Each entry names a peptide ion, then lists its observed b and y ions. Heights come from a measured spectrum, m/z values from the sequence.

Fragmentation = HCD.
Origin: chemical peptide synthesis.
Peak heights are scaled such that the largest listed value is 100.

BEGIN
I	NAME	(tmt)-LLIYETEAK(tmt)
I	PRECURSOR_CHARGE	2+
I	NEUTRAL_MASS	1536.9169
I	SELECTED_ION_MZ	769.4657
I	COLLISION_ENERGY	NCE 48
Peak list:
343.254, 100 [b(1)+]
376.276, 18 [y(1)+]
447.313, 17 [y(2)+]
456.338, 66 [b(2)+]
569.422, 21 [b(3)+]
576.355, 4 [y(3)+]
677.403, 6 [y(4)+]
732.486, 5 [b(4)+]
806.446, 3 [y(5)+]
861.528, 4 [b(5)+]
962.576, 1 [b(6)+]
969.509, 2 [y(6)+]
END

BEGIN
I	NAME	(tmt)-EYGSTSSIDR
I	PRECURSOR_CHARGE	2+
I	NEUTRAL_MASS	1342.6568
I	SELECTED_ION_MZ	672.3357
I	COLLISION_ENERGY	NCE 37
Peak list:
175.119, 100 [y(1)+]
290.146, 5 [y(2)+]
359.213, 38 [b(1)+]
403.230, 2 [y(3)+]
490.262, 4 [y(4)+]
522.276, 12 [b(2)+]
577.294, 5 [y(5)+]
579.298, 9 [b(3)+]
666.330, 13 [b(4)+]
678.342, 4 [y(6)+]
765.374, 4 [y(7)+]
767.377, 11 [b(5)+]
822.395, 15 [y(8)+]
854.409, 12 [b(6)+]
941.441, 22 [b(7)+]
985.458, 31 [y(9)+]
1054.525, 5 [b(8)+]
1169.552, 32 [b(9)+]
END

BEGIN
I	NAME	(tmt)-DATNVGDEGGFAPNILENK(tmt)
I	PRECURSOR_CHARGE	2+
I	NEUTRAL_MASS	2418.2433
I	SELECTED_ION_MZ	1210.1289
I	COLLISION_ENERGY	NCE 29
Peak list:
345.197, 32 [b(1)+]
376.276, 27 [y(1)+]
416.234, 19 [b(2)+]
490.319, 42 [y(2)+]
517.282, 20 [b(3)+]
619.361, 31 [y(3)+]
631.325, 43 [b(4)+]
730.393, 53 [b(5)+]
732.445, 38 [y(4)+]
787.415, 14 [b(6)+]
845.529, 12 [y(5)+]
902.442, 76 [b(7)+]
959.572, 5 [y(6)+]
1031.484, 34 [b(8)+]
1056.625, 100 [y(7)+]
1088.506, 11 [b(9)+]
1127.662, 32 [y(8)+]
1145.527, 15 [b(10)+]
1274.731, 7 [y(9)+]
1292.596, 37 [b(11)+]
1331.752, 10 [y(10)+]
1363.633, 62 [b(12)+]
1388.774, 25 [y(11)+]
1517.816, 34 [y(12)+]
1574.728, 7 [b(14)+]
1632.843, 6 [y(13)+]
1687.812, 8 [b(15)+]
1689.865, 28 [y(14)+]
1788.933, 6 [y(15)+]
1800.897, 5 [b(16)+]
1902.976, 3 [y(16)+]
1929.939, 5 [b(17)+]
END

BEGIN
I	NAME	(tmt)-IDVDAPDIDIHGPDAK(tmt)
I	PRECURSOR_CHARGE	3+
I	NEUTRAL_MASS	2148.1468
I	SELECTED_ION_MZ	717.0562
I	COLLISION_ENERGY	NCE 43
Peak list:
330.200, 2 [y(4)++]
343.254, 16 [b(1)+]
358.711, 1 [y(5)++]
376.276, 26 [y(1)+]
427.240, 14 [y(6)++]
447.313, 70 [y(2)+]
458.281, 57 [b(2)+]
557.350, 14 [b(3)+]
562.340, 11 [y(3)+]
659.393, 33 [y(4)+]
672.377, 100 [b(4)+]
716.414, 57 [y(5)+]
743.414, 46 [b(5)+]
853.473, 6 [y(6)+]
955.493, 24 [b(7)+]
1068.578, 2 [b(8)+]
1183.604, 20 [b(9)+]
1296.688, 1 [b(10)+]
END

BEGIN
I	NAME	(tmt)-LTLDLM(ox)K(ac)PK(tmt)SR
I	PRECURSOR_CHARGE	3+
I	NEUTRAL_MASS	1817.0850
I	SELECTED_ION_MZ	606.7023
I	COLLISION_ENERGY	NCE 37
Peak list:
175.119, 25 [y(1)+]
262.151, 5 [y(2)+]
343.254, 34 [b(1)+]
358.734, 26 [y(4)++]
443.787, 15 [y(5)++]
444.302, 24 [b(2)+]
517.305, 2 [y(6)++]
557.386, 11 [b(3)+]
573.847, 35 [y(7)++]
631.360, 1 [y(8)++]
672.413, 100 [b(4)+]
687.902, 1 [y(9)++]
716.462, 22 [y(4)+]
738.426, 5 [y(10)++]
778.978, 1 [b(9)++]
785.497, 16 [b(5)+]
822.494, 4 [b(10)++]
886.567, 13 [y(5)+]
END

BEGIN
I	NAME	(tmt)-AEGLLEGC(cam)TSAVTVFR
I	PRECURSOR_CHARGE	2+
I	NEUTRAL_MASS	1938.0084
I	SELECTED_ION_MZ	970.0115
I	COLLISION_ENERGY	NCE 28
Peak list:
175.119, 57 [y(1)+]
301.207, 59 [b(1)+]
322.187, 19 [y(2)+]
421.256, 8 [y(3)+]
430.250, 100 [b(2)+]
487.271, 31 [b(3)+]
522.303, 25 [y(4)+]
600.355, 75 [b(4)+]
621.372, 8 [y(5)+]
692.409, 8 [y(6)+]
713.440, 63 [b(5)+]
779.441, 9 [y(7)+]
842.482, 80 [b(6)+]
899.504, 10 [b(7)+]
1040.519, 8 [y(9)+]
1097.541, 56 [y(10)+]
1160.582, 4 [b(9)+]
1226.583, 24 [y(11)+]
1247.614, 4 [b(10)+]
1318.651, 7 [b(11)+]
1339.667, 19 [y(12)+]
1509.773, 15 [y(14)+]
1617.836, 4 [b(14)+]
1638.816, 6 [y(15)+]
END